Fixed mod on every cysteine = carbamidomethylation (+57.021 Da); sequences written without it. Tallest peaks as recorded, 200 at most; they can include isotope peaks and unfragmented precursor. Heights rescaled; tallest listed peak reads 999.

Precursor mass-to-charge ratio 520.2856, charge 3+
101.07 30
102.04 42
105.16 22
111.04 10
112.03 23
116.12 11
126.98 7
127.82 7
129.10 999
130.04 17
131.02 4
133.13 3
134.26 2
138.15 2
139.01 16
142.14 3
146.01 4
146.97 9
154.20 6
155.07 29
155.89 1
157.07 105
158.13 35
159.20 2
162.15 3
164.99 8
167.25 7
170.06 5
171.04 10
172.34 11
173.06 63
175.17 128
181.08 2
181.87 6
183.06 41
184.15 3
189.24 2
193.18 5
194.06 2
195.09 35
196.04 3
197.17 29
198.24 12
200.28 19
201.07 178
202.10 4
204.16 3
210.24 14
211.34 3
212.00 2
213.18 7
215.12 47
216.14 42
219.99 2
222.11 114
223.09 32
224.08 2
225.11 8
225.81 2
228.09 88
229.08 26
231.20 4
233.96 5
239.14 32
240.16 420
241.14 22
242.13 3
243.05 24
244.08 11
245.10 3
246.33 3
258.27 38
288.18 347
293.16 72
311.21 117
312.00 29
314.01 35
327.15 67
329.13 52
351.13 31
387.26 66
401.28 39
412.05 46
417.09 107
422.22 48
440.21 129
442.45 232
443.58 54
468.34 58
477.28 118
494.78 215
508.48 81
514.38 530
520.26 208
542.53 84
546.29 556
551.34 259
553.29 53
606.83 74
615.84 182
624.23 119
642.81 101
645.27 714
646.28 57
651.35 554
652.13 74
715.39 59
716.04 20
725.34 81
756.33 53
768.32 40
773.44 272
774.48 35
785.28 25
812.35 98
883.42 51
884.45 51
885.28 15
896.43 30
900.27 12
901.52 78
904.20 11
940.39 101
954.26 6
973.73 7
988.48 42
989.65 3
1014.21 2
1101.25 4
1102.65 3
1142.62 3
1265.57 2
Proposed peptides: {"EKAELSQKVEELR": "confident"}
Mods: none
Elemental formula: C66H115N19O24
Calculated monoisotopic mass: 1557.8362 Da
Mass error: -0.8 ppm
Matched intensity: 61%
Bond coverage: 12 of 12
Observed mass: 1557.835 Da
Peak labels:
y1 175.17
y2 288.18
y3 417.09
y4 546.29
y5 645.27
y6 773.44
y6²⁺ 387.26
y7 901.52
y8 988.48
y8²⁺ 494.78
y9²⁺ 551.34
y10²⁺ 615.84
y11²⁺ 651.35
y12²⁺ 715.39
y12³⁺ 477.28
b2 258.27
b3 329.13
y1-H2O 157.07
y7-H2O²⁺ 442.45
y9-H2O²⁺ 542.53
y10-H2O²⁺ 606.83
b2-H2O 240.16
b3-H2O 311.21
b4-H2O 440.21
b5-H2O 553.29
b8-H2O 896.43
a1 102.04
y11-NH3²⁺ or y11-H2O²⁺ 642.81
precursor-H2O³⁺ 514.38
y5 isotope 646.28
y6 isotope 774.48
y8 isotope 989.65

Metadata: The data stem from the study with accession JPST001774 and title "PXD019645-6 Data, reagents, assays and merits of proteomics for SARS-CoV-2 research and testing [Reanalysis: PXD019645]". The peptides result from digestion with trypsin. Mass spectrometer: Orbitrap Fusion Lumos. Low-resolution MS/MS; allow 0.5 m/z on fragment masses.